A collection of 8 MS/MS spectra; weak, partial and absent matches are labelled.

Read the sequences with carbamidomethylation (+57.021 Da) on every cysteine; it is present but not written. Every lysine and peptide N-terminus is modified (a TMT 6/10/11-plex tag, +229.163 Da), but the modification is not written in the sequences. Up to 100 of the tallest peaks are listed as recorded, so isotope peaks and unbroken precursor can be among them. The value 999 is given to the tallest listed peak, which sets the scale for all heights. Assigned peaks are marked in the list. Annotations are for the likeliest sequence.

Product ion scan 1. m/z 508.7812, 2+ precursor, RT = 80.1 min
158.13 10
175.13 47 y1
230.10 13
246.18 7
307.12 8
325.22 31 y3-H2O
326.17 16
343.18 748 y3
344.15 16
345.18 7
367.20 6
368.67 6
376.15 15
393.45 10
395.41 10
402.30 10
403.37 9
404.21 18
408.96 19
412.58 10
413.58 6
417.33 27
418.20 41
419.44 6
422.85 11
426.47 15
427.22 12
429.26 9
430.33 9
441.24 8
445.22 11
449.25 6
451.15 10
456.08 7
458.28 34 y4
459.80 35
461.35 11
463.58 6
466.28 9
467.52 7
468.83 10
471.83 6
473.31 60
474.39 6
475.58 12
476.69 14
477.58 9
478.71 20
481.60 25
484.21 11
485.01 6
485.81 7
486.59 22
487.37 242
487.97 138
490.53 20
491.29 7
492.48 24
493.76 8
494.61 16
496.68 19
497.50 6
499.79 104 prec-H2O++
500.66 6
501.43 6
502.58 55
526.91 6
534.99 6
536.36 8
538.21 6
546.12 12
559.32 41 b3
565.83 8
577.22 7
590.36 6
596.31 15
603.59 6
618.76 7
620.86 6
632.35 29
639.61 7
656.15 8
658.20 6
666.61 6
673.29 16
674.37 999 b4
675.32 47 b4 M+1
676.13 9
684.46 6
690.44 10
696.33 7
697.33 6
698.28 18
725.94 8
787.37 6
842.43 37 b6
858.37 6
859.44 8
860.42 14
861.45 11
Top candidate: SIEDPAR
Reliability: unlikely, 25%
Runners-up: something unlisted (likely, 75%)

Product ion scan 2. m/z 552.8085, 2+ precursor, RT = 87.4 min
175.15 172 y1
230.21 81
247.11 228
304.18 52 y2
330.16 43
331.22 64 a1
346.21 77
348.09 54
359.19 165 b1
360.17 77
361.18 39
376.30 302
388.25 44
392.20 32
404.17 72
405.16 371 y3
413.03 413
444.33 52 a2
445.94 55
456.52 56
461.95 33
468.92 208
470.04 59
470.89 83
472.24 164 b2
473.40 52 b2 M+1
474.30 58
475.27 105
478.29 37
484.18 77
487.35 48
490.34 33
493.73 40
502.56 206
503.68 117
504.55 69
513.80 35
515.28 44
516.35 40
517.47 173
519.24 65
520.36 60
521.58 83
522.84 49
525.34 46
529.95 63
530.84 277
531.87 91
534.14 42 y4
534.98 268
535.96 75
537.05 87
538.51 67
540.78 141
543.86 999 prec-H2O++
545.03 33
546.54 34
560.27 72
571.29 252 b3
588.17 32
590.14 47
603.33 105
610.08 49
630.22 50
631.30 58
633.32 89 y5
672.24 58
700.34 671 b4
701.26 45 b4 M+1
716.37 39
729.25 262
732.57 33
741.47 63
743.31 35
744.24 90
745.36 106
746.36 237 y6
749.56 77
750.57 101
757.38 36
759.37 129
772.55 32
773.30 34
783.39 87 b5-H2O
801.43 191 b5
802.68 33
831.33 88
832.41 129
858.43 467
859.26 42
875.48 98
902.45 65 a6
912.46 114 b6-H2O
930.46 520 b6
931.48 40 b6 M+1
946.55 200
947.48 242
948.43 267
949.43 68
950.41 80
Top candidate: ELVETER
Reliability: likely, 75%
Runners-up: EIVETER (unlikely, 10%)

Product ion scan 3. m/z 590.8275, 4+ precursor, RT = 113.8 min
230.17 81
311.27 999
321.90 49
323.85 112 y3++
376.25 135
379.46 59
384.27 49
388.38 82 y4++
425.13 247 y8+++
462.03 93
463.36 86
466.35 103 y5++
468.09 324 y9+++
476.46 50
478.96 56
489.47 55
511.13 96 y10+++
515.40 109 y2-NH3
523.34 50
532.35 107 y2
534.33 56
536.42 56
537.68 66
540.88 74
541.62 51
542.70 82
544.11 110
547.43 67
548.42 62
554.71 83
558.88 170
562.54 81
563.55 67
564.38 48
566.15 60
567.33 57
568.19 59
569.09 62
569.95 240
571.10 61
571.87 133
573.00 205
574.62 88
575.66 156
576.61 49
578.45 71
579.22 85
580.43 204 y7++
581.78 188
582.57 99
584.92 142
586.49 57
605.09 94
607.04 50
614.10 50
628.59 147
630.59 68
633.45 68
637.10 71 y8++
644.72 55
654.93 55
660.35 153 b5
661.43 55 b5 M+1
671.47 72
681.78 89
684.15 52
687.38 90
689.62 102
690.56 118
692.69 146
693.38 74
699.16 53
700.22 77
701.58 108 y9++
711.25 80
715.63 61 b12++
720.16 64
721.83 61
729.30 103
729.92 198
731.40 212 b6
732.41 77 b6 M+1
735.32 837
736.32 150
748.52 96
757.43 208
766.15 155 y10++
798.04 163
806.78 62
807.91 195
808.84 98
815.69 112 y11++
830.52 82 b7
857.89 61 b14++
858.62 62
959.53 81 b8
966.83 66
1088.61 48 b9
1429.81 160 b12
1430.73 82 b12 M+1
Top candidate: AQSSGAVEEILDRENKR
Reliability: confident, 99%

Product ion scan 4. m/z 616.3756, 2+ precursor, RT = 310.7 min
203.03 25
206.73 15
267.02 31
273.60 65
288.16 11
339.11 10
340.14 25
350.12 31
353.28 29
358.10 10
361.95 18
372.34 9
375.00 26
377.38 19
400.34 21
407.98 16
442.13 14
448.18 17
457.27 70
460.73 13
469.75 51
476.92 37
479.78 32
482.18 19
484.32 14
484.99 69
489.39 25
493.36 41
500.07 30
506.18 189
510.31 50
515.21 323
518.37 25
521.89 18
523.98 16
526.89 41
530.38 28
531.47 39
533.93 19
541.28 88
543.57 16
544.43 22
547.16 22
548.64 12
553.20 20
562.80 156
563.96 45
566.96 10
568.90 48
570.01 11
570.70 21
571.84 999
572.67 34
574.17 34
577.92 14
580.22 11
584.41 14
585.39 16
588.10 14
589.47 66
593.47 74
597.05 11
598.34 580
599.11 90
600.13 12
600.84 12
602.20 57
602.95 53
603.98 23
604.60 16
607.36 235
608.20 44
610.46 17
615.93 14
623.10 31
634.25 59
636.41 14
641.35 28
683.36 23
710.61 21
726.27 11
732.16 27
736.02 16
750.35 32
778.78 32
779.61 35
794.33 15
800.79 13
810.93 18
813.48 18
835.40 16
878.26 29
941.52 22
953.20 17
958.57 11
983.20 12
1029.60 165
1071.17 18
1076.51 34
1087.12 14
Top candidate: no confident match

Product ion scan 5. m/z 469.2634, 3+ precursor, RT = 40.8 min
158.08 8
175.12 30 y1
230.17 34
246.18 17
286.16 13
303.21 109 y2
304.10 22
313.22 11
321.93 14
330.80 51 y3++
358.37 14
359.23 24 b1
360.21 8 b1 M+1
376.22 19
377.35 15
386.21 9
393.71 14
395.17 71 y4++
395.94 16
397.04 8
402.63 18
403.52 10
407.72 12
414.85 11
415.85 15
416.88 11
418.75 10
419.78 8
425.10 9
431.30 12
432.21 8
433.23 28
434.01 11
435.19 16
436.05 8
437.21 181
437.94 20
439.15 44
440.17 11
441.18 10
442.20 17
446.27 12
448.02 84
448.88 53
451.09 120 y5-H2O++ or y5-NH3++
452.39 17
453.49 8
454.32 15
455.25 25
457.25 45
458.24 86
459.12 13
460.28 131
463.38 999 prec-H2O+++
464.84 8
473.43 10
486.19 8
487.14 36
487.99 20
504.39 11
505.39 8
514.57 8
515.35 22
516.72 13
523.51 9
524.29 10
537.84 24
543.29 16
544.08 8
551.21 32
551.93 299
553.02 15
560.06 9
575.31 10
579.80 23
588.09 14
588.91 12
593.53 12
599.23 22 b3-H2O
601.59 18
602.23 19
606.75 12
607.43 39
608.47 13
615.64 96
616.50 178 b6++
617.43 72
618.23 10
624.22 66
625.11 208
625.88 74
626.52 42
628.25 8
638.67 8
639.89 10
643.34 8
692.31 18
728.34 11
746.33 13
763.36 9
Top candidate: EEEEKQR
Reliability: possible, 40%
Runners-up: ETRLATAMAGR (unlikely, 20%); something unlisted (possible, 40%)

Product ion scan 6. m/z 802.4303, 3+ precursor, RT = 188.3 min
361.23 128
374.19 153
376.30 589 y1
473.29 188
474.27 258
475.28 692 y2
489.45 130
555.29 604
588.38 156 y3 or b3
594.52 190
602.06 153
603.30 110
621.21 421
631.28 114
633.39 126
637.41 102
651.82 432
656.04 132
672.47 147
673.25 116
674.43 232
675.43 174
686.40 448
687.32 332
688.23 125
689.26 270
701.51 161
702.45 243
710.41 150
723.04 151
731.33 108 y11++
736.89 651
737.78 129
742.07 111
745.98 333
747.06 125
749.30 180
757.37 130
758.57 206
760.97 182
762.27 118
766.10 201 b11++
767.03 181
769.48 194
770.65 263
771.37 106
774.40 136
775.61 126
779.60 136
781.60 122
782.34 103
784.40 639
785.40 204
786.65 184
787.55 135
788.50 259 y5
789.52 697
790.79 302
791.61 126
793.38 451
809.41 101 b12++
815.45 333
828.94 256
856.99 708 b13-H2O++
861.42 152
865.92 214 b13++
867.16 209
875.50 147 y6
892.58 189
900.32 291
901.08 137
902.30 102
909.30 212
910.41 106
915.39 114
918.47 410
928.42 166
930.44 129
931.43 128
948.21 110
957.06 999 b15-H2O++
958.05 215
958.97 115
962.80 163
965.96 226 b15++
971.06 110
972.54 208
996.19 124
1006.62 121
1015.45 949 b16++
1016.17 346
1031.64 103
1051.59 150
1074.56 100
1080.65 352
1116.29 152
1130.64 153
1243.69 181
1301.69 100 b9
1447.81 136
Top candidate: DNEVEQEDLTQSLSLVK
Reliability: probable, 90%

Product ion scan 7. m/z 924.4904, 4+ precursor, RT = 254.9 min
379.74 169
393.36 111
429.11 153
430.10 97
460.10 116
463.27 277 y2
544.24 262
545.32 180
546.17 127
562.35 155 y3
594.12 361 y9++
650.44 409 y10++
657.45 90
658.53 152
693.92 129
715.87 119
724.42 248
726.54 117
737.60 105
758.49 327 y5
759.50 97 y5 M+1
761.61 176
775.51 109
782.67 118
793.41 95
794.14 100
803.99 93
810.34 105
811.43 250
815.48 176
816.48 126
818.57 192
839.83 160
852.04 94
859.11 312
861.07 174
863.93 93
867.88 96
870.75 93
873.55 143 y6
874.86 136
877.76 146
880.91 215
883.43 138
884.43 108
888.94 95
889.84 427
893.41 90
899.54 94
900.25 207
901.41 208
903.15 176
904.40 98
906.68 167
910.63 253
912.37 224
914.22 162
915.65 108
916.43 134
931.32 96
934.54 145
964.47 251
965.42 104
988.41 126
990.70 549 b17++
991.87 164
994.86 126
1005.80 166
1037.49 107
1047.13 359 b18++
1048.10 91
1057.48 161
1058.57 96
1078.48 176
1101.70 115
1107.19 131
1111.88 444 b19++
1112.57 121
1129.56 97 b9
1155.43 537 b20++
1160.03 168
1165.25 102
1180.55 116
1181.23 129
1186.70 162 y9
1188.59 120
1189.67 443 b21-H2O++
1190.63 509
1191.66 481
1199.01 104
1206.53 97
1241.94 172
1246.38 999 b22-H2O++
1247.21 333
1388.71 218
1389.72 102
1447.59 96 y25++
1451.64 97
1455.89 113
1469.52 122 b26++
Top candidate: GGVDDEITLSAYITMALLESSLPDTDPVVSK
Reliability: probable, 90%

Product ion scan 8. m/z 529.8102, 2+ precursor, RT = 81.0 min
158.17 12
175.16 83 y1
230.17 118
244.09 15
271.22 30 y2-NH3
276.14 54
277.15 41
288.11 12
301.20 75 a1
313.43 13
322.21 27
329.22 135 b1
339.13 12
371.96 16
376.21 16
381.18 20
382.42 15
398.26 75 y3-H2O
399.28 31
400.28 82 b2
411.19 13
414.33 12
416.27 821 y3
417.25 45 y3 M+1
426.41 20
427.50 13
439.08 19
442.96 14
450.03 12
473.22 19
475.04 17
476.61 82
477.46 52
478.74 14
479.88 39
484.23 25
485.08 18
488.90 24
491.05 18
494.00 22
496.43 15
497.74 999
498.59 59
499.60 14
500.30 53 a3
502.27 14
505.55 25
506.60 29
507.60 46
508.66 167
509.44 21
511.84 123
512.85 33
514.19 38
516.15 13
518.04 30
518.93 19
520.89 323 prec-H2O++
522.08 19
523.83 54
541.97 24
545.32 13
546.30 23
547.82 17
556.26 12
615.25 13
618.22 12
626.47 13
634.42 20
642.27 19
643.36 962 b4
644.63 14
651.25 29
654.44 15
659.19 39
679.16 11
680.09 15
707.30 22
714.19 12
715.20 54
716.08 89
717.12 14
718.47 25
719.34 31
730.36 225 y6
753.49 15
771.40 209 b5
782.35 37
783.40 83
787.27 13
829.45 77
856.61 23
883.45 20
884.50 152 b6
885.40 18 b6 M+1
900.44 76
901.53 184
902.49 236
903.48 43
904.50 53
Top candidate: VAQDQLR
Reliability: possible, 55%
Runners-up: something unlisted (possible, 45%)

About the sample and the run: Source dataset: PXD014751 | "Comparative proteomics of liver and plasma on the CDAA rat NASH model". Organism(s): Rattus norvegicus. Sample conditions: strain: Han Wistar (RjHan:WI); time: 12 weeks on diet; diet: CDAA and CSAA animals mixed in one TMT plex. The digest was prepared with trypsin. Measured on Orbitrap Fusion Lumos (CID). Fragment tolerance: 0.5 m/z.